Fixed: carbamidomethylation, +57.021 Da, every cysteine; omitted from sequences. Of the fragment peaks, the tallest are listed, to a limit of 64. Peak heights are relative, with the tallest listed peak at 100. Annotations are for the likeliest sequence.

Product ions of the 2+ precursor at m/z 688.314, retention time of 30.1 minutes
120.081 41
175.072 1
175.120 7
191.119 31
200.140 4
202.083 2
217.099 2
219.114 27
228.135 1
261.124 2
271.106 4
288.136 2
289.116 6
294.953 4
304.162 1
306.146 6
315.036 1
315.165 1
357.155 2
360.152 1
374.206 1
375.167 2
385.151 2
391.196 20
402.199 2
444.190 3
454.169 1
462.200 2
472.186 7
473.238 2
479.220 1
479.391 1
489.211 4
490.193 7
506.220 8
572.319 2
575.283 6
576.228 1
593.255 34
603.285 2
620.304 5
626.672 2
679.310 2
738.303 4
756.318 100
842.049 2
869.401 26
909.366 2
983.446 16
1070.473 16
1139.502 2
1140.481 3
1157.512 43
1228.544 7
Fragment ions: 175.12 -> y1, 304.16 -> y2, 391.20 -> y3, 506.22 -> y4, 593.26 -> y5, 756.32 -> y6, 869.40 -> y7, 983.45 -> y8, 1070.47 -> y9, 1157.51 -> y10, 1228.54 -> y11, 219.11 -> b2, 306.15 -> b3, 620.30 -> b6, 576.23 -> y5-NH3, 738.30 -> y6-H2O, 1139.50 -> y10-H2O, 1140.48 -> y10-NH3, 288.14 -> b3-H2O, 375.17 -> b4-H2O, 489.21 -> b5-H2O, 490.19 -> b5-NH3, 603.29 -> b6-NH3, 191.12 -> a2, 679.31 -> precursor-H2O²⁺, 175.07 -> internal-SS, 200.14 -> internal-NI-CO, 202.08 -> internal-SN, 228.14 -> internal-NI, 271.11 -> internal-SSN-H2O, 289.12 -> internal-SSN, 315.17 -> internal-SNI, 360.15 -> internal-ASSN, 402.20 -> internal-SSNI, 120.08 -> imm(F)
Suggested sequence: FASSNIYSDSER (near certain, 99%)
Share of listed intensity explained: 91%; Protein match: Cilia- and flagella-associated protein 47 (CFAP47, Q6ZTR5); Taxon: Homo sapiens; Neutral mass: 1374.613 Da

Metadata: Material from Homo sapiens was analysed. Peptide fragmentation: HCD.